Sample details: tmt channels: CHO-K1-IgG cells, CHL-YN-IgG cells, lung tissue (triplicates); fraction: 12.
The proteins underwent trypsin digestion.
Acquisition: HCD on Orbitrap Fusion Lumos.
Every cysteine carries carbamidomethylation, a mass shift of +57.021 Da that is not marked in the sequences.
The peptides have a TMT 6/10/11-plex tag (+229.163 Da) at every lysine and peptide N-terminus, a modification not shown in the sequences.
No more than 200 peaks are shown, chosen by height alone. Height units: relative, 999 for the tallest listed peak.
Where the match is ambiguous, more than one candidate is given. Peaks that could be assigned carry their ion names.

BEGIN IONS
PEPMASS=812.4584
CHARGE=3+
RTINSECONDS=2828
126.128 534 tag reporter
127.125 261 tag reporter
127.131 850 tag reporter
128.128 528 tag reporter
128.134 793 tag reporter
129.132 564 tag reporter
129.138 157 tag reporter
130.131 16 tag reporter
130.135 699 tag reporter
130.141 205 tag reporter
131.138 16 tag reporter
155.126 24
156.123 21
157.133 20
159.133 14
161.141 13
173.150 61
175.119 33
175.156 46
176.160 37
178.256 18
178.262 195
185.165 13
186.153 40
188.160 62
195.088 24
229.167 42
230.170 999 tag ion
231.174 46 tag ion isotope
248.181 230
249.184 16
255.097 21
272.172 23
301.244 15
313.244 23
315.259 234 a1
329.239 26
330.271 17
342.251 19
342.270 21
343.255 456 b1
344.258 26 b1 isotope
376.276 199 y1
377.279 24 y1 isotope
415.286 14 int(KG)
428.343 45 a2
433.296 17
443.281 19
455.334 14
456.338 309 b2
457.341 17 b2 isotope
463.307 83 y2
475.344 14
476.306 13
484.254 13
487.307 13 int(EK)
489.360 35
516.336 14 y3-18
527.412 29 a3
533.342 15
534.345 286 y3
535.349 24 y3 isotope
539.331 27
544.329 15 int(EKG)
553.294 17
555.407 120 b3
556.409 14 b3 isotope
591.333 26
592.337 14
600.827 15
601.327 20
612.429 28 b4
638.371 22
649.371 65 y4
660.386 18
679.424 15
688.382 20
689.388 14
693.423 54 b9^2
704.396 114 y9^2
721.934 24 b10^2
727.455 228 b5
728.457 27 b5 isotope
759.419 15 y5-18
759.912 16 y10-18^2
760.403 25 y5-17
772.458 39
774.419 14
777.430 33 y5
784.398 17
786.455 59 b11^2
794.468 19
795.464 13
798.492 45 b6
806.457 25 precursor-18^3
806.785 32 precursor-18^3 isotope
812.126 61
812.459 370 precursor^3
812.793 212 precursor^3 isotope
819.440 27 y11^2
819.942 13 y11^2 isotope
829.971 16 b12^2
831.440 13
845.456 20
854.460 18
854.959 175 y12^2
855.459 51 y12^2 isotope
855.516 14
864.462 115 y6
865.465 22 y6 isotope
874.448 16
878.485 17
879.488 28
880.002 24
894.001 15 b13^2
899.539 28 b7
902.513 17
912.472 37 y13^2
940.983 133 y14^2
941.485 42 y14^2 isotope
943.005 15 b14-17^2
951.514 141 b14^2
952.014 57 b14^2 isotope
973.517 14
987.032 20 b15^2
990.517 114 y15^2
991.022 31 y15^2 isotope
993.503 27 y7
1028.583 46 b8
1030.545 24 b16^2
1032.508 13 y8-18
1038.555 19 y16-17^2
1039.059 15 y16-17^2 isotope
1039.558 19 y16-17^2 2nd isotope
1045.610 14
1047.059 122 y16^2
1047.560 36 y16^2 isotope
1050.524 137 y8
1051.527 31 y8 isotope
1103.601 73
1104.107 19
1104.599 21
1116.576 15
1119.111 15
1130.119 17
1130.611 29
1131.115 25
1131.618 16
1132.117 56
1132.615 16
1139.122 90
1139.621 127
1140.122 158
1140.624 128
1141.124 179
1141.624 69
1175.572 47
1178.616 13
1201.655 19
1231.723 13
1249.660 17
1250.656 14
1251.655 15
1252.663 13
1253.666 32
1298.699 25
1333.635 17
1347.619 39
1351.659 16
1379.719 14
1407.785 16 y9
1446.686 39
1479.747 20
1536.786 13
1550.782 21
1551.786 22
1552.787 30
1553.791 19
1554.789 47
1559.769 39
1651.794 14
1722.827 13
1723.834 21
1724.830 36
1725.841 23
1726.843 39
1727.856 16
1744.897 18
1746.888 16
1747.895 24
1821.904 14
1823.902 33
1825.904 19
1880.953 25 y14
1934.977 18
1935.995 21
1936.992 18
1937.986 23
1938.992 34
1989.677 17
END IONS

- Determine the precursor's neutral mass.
  2434.353 Da, obtained as 3 × (m/z − 1.00728).

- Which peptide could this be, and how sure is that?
  IIVGDATEKGESQDASK (confident, 99%)

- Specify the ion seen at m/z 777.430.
  The ion observed at m/z 777.430 is y5. It represents the last 5 residues (QDASK), charge 1+.

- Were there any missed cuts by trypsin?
  1; cleavage was missed after K9.

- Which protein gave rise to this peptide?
  Splicing factor 45 (Rbm17, G3GR69), residues 277 to 293; the same sequence is also encoded elsewhere (other genes: 1).